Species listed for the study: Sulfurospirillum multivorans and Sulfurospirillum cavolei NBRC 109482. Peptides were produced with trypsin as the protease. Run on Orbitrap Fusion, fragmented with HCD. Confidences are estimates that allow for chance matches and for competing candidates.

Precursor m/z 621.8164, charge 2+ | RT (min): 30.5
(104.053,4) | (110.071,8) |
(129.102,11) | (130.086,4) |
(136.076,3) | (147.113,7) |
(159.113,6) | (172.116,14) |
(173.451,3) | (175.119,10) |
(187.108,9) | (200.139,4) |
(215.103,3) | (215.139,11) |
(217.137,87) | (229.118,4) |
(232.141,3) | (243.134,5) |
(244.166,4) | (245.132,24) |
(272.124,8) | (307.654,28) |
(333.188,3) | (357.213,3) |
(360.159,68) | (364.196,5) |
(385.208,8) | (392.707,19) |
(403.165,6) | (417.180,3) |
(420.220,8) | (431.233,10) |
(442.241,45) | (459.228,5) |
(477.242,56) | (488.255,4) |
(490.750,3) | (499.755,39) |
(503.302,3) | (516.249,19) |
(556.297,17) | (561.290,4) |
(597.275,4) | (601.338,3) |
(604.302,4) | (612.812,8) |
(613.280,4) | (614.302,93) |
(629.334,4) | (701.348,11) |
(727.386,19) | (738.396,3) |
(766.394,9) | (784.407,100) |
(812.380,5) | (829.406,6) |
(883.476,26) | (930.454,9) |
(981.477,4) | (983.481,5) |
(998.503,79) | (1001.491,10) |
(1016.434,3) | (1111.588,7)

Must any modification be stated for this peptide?
Yes. What should be reported: deamidation on N3.

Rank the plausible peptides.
{"MIN(deam)VGIHGSTGR": 0.99}

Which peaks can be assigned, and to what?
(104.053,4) [imm M] | (110.071,8) [imm H] |
(129.102,11) [?] | (130.086,4) [?] |
(136.076,3) [?] | (147.113,7) [?] |
(159.113,6) [?] | (172.116,14) [?] |
(173.451,3) [?] | (175.119,10) [y1] |
(187.108,9) [internal N(deam)V-CO] | (200.139,4) [?] |
(215.103,3) [internal N(deam)V] | (215.139,11) [?] |
(217.137,87) [a2] | (229.118,4) [internal IN(deam)] |
(232.141,3) [y2] | (243.134,5) [?] |
(244.166,4) [?] | (245.132,24) [b2] |
(272.124,8) [internal N(deam)VG] | (307.654,28) [y6²⁺] |
(333.188,3) [y3] | (357.213,3) [?] |
(360.159,68) [b3] | (364.196,5) [y7²⁺] |
(385.208,8) [internal IN(deam)VG] | (392.707,19) [y8²⁺] |
(403.165,6) [?] | (417.180,3) [?] |
(420.220,8) [y4] | (431.233,10) [a4] |
(442.241,45) [y9²⁺] | (459.228,5) [b4] |
(477.242,56) [y5] | (488.255,4) [a5] |
(490.750,3) [y10-H2O²⁺] | (499.755,39) [y10²⁺] |
(503.302,3) [?] | (516.249,19) [b5] |
(556.297,17) [y11²⁺] | (561.290,4) [?] |
(597.275,4) [y6-NH3] | (601.338,3) [a6] |
(604.302,4) [?] | (612.812,8) [precursor-H2O²⁺] |
(613.280,4) [?] | (614.302,93) [y6] |
(629.334,4) [b6] | (701.348,11) [?] |
(727.386,19) [y7] | (738.396,3) [a7] |
(766.394,9) [b7] | (784.407,100) [y8] |
(812.380,5) [?] | (829.406,6) [?] |
(883.476,26) [y9] | (930.454,9) [?] |
(981.477,4) [y10-NH3] | (983.481,5) [?] |
(998.503,79) [y10] | (1001.491,10) [?] |
(1016.434,3) [?] | (1111.588,7) [y11]

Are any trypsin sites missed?
No missed sites.